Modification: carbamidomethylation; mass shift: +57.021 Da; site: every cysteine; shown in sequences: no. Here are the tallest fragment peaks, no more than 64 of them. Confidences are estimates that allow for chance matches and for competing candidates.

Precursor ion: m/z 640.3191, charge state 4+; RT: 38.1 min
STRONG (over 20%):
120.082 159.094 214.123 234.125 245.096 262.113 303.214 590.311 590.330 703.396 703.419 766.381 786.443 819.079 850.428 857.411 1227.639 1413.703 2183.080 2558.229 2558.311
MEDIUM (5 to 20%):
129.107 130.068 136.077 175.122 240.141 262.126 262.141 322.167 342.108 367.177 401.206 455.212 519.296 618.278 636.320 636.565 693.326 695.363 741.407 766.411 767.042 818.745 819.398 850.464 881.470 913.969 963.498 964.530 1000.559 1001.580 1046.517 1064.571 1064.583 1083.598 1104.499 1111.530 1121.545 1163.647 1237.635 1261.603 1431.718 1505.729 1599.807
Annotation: y1 +R at 175.122 | y2 +K at 303.214 | y4 +TD at 519.296 | y5 +A at 590.330 | y6 +L at 703.419 | y9 +TIM(ox) at 1064.571 | y10 +Y at 1227.639 | y11 +W at 1413.703 | y13 +GE at 1599.807 | y14++ +N at 857.411 | y15++ +I at 913.969 | y17+++ +EK at 695.363 | y18 +V at 2183.080 | y19+++ +N at 766.381 | y10-CH4SO at 1163.647 | b2-NH3 at 245.096 | a2 at 234.125 | int LATD at 401.206 | imm F at 120.082 | imm Y at 136.077 | imm W at 159.094
Best hit: NFNVEKINGEWYTIM(ox)LATDKR, very high, 99%
Modifications: oxidation on M15
Theoretical neutral mass: 2557.2635 Da
Mass error: -6.3 ppm
Matched intensity: 43%
Bond coverage: 14 of 20
From protein: Major urinary protein 20 (Mup20, Q5FW60)
Location: 28-48
Protein's organism: Mus musculus
Neutral mass: 2557.247 Da
Residues whose order the peaks leave open: N1-F2, E5-K6, G9-E10, T13-M15, T18-D19

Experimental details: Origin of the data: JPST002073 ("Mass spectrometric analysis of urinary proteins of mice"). Taxon: Mus musculus. The sample: material: urine. The enzyme used for digestion was trypsin. MS instrument: TripleTOF 5600.